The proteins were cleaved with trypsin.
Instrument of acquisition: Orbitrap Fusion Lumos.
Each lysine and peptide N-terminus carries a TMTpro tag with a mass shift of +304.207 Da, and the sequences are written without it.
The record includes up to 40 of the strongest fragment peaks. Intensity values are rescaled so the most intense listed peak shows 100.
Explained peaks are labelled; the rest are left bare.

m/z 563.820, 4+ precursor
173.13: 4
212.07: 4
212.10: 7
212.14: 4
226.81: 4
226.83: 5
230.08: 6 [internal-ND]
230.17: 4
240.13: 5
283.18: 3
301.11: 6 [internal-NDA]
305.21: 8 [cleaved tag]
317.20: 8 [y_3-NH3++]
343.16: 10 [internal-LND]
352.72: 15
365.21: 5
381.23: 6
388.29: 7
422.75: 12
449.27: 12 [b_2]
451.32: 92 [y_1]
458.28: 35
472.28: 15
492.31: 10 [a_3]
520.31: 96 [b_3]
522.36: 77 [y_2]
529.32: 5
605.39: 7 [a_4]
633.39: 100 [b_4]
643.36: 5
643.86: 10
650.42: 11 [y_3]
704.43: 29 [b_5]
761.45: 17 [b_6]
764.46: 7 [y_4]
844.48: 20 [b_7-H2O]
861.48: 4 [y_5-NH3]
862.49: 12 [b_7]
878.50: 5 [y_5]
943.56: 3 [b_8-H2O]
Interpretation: SGALAGTVLNDANNQAK
Reliability: confident
Alternative assignments: none
Modifications: only the fixed ones | Theoretical neutral mass: 2251.2418 Da | Bonds covered: 11 of 16 | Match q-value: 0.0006 | Neutral mass: 2251.251 Da | Order not shown by the fragments: S1-G2, V8-A12